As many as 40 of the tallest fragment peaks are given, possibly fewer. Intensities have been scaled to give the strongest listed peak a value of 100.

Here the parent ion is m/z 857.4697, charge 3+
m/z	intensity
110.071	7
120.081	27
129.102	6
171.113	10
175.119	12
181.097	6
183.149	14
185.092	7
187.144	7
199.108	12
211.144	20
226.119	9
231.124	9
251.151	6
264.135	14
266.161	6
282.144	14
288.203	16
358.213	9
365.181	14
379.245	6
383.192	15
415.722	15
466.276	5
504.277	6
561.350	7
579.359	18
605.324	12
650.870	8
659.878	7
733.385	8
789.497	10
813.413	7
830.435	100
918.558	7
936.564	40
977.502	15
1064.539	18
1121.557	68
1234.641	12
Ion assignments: [(110.07, "immonium H"), (120.08, "immonium F"), (171.11, "internal IG"), (175.12, "y1"), (181.10, "internal PT-H2O"), (183.15, "internal LP-CO"), (199.11, "internal PT"), (211.14, "internal LP"), (226.12, "internal PQ"), (251.15, "internal HL"), (266.16, "b2"), (288.20, "y2"), (358.21, "internal PLF"), (379.25, "b3"), (415.72, "y7++"), (466.28, "b4"), (504.28, "y4"), (561.35, "b5-H2O"), (579.36, "b5"), (605.32, "y5"), (659.88, "b12-H2O++"), (733.39, "y6"), (789.50, "b7"), (813.41, "y7-NH3"), (830.44, "y7"), (918.56, "b8-H2O"), (936.56, "b8"), (977.50, "y8"), (1064.54, "y9"), (1121.56, "y10"), (1234.64, "y11")]
Potential peptides: {"KHLSLPLFPTTTIGSFPQTSEIR": "99%"}
Modifications: none; Molecular formula: C118H188N30O34; Monoisotopic mass: 2569.3904 Da; Mass error: -1.2 ppm; Backbone bonds with an ion: 16 of 22; Source protein: 5-methyltetrahydropteroyltriglutamate--homocysteine S-methyltransferase (met-8, Q1K5P6); Position in protein: 429-451; Precursor neutral mass: 2569.387 Da

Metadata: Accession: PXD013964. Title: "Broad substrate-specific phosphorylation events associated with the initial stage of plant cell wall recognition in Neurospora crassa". Taxon: Neurospora crassa. Recorded for this sample: strain: FGSC 2489; genotype: wild type; medium: Vogel's salts, pre-grown on 2% sucrose; treatment: glucomannodextrins; dose: 2 mM; time: 2 minute. The protease used was trypsin. The measurements were made on Q Exactive.